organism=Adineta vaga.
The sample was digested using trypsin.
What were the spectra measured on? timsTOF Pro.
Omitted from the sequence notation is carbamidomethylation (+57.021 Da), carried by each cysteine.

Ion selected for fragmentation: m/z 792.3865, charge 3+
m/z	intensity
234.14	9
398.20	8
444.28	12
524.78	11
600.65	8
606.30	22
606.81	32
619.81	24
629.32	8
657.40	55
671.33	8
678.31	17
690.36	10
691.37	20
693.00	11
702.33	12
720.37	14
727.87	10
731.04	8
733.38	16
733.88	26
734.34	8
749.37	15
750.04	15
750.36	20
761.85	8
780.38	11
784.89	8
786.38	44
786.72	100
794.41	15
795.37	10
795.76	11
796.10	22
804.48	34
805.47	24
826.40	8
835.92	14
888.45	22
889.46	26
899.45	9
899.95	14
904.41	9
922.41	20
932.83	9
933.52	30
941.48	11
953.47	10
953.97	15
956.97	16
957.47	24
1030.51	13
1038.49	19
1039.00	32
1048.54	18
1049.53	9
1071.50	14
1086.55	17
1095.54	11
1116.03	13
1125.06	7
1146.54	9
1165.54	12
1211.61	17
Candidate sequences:
1. EGIYDKTDIEYDEFGR(me)PVSK (60%)
2. something unlisted (40%)
Ion assignments: 786.72 -> p-NH3+++, 657.40 -> y6, 786.38 -> p-H2O+++, 804.48 -> y7, 1039.00 -> y17++ isotope, 606.81 -> y10++ isotope, 933.52 -> y8, 957.47 -> y16++ isotope, 606.30 -> y10++, 922.41 -> b8, 1038.49 -> y17++, 1048.54 -> y9, 1211.61 -> y10, 956.97 -> y16++, 749.37 -> y19+++, 1071.50 -> b18++, 899.95 -> y15++ isotope, 524.78 -> y9++, 904.41 -> b8-H2O, 234.14 -> y2, 1146.54 -> b10-H2O, 899.45 -> y15++, 784.89 -> y13++, 826.40 -> y14-H2O++